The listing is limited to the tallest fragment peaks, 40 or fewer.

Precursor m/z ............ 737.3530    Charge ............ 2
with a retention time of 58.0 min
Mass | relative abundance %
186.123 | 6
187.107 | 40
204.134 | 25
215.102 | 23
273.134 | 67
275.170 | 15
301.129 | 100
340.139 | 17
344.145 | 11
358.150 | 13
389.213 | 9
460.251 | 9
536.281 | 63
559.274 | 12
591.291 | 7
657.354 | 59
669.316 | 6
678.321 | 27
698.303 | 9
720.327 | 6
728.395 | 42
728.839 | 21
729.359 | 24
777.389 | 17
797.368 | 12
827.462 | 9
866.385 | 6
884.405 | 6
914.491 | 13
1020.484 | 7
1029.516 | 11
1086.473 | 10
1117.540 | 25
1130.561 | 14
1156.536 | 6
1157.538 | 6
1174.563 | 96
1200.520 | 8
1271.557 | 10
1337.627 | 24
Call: DVETDSVAPGENLK, almost certain, 99%
Molecular formula: C61H100N16O26
Monoisotopic mass: 1472.6995 Da
Precursor error: -5.4 ppm
Intensity explained: 27%
Bond coverage: 7 of 13
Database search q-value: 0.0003
Measured neutral mass: 1472.691 Da
Termini: one end was not made by the enzyme
Stretches of unproven order: D1-V2, P9-K14
Peaks accounted for: 657.354 -> y6; 728.395 -> y7; 827.462 -> y8; 914.491 -> y9; 1029.516 -> y10; 1130.561 -> y11; 215.102 -> b2; 344.145 -> b3; 187.107 -> a2; 728.839 -> p-NH3^2

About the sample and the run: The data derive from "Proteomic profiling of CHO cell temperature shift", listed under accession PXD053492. Sample source (organism): Cricetulus griseus. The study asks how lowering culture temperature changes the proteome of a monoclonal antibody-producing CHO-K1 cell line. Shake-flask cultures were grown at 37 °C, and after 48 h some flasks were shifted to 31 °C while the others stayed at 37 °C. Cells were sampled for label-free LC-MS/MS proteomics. Sample details: strain: CHO-K1 (monoclonal antibody producing); material: cells; medium: SFM-II; treatment: temperature shift to 31 °C. The proteins underwent trypsin digestion. Acquisition: HCD on Orbitrap Eclipse.